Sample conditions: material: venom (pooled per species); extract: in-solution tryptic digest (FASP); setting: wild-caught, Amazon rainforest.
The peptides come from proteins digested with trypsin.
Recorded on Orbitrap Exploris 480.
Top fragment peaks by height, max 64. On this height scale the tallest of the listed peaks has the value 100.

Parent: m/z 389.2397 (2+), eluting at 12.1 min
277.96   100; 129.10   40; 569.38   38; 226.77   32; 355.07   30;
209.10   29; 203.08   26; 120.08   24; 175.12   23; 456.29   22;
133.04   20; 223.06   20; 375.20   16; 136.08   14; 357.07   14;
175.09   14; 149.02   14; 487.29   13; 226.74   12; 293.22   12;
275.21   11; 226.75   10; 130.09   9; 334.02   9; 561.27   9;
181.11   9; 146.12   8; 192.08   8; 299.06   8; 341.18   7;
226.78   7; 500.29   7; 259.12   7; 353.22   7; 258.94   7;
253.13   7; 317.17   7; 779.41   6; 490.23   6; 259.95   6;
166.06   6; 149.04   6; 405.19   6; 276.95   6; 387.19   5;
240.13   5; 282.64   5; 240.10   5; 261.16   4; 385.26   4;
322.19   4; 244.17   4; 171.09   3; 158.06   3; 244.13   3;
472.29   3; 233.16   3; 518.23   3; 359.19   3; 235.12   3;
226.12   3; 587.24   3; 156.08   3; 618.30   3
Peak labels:
569.38	y5
209.10	b2
175.12	y1
456.29	y4
181.11	a2
385.26	y3
322.19	b3
Top candidate: AHIAPLR
Confidence: 0.85
Modifications: none; Molecular formula: C35H60N12O8; Calculated monoisotopic mass: 776.4657 Da; Precursor error: -1.1 ppm; Share of listed intensity explained: 17%; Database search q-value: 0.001; Protein match: BATXSVSP15 (A0A1L8D5W3); Position in protein: 124-130; Observed mass: 776.465 Da; Cleavage: one end was not made by the enzyme